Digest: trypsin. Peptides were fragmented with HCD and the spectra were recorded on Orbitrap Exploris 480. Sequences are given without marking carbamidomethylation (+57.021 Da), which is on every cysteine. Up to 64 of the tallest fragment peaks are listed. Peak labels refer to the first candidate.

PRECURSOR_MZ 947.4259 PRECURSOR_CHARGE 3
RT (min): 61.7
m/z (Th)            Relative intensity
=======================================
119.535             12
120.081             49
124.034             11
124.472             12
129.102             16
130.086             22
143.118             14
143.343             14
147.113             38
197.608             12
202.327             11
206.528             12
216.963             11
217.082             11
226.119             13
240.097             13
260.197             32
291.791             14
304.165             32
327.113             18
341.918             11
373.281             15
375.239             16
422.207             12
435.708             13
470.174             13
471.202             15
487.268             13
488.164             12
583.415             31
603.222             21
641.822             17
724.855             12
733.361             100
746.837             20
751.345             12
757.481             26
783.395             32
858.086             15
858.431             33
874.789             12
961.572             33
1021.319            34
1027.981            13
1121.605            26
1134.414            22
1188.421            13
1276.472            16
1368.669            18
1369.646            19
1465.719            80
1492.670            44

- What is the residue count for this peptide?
  A total of 26 residues.

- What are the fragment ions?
  120.08 is Imm-F, 129.10 is y(1)-H2O, 130.09 is y(1)-NH3, 147.11 is y(1), 217.08 is b(2), 260.20 is y(2), 373.28 is y(3), 583.42 is y(5), 724.86 is y(13)-NH3++, 733.36 is y(13)++, 757.48 is y(7), 961.57 is y(9), 1021.32 is b(9), 1121.61 is y(10), 1134.41 is b(10), 1188.42 is b(11)-NH3, 1276.47 is b(12), 1368.67 is y(12), 1465.72 is y(13)

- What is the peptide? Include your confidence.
  * TDESDENDDLAAVPSCCGFSSPLLIK (prob. 99%)

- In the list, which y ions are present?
  y1, y2, y3, y5, y7, y9, y10, y12 and y13.

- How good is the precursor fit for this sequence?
  The mass error is +1.1 ppm, as the calculated m/z is 947.4249.

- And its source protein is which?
  (rape) hypothetical protein (BnaC03g61870D, A0A078HF78, Brassica napus), residues 35 to 60; the same sequence is also encoded elsewhere (other genes: 1).